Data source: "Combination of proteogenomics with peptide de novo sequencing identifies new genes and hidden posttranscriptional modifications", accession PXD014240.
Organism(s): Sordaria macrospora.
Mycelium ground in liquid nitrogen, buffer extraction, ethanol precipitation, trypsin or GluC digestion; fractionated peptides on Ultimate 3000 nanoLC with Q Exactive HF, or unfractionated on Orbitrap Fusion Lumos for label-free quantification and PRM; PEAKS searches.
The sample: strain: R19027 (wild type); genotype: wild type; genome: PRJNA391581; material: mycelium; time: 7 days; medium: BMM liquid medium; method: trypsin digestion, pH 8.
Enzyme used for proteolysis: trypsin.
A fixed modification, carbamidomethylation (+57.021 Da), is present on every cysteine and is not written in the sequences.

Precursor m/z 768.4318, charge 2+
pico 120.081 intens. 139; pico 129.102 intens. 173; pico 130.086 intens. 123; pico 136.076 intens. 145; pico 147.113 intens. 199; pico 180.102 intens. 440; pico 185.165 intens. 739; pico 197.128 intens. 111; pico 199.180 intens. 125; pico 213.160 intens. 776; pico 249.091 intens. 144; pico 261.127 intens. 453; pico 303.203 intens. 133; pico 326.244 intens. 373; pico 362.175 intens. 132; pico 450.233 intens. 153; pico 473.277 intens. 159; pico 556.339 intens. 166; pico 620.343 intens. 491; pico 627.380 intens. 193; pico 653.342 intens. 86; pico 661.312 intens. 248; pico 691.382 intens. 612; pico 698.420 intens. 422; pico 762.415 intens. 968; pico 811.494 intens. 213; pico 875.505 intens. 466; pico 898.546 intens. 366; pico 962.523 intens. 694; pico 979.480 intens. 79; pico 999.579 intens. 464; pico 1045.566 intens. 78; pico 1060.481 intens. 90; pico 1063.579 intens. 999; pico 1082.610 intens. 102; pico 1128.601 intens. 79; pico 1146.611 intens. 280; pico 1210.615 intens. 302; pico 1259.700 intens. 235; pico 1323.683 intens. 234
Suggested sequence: VILM[+15.9949]TSIAAGLM[+15.9949]GVK - very strong
PTMs: oxidation on M4 and oxidation on M12
Formula: C67H122N16O20S2
Calculated monoisotopic mass: 1534.8463 Da
Explained intensity: 80%
Bond coverage: 11 of 14
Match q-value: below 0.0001
Protein match: Putative tetrahydroxynaphthalene reductase (teh, A7DWM4)
Taxon: Sordaria macrospora
Measured neutral mass: 1534.849 Da
Matched peaks: y1-H2O+ (129.102), y1-NH3+ (130.086), y1+ (147.113), a2+ (185.165), b2+ (213.160), internal M[+15.9949]T (249.091), internal LM[+15.9949] (261.127), y3+ (303.203), b3+ (326.244), internal LM[+15.9949]T (362.175), y4+ (450.233), b4+ (473.277), y6+ (620.343), y7-CH4SO+ (627.380), y13-H2O++ (653.342), y7+ (691.382), y8-CH4SO+ (698.420), y8+ (762.415), y9+ (875.505), y10+ (962.523), y11-CH4SO+ (999.579), y11-H2O+ (1045.566), y11+ (1063.579), y12-CH4SO+ (1146.611), y12+ (1210.615), y13-CH4SO+ (1259.700)